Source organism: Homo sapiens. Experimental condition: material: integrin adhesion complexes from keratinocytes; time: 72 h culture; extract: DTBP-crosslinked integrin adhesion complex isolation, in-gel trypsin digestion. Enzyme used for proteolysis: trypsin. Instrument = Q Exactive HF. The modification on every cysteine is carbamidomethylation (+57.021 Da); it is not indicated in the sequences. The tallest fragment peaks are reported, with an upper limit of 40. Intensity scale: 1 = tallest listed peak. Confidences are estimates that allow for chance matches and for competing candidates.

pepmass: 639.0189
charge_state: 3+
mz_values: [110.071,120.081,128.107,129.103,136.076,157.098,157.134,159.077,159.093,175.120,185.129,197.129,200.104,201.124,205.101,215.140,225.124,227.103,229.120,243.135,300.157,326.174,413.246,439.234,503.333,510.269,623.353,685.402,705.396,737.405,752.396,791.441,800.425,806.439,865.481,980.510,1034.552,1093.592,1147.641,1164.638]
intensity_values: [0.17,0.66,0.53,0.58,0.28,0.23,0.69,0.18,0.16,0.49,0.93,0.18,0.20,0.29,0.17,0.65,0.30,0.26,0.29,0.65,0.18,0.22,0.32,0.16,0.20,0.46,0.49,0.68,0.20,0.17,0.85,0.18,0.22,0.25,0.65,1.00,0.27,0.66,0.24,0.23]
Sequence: LEAQAATGFLLDPVKGER (prob. 0.80); else something unlisted (prob. 0.20)
Measured neutral mass: 1914.035 Da
Peak identities:
| m/z | ion |
|---|---|
| 120.081 | imm. F |
| 175.120 | y_1 |
| 215.140 | a_2 |
| 225.124 | b_2-H2O |
| 243.135 | b_2 |
| 326.174 | internal-LDP |
| 685.402 | y_6 |
| 737.405 | y_14²⁺ |
| 800.425 | y_7 |
| 806.439 | b_16²⁺ |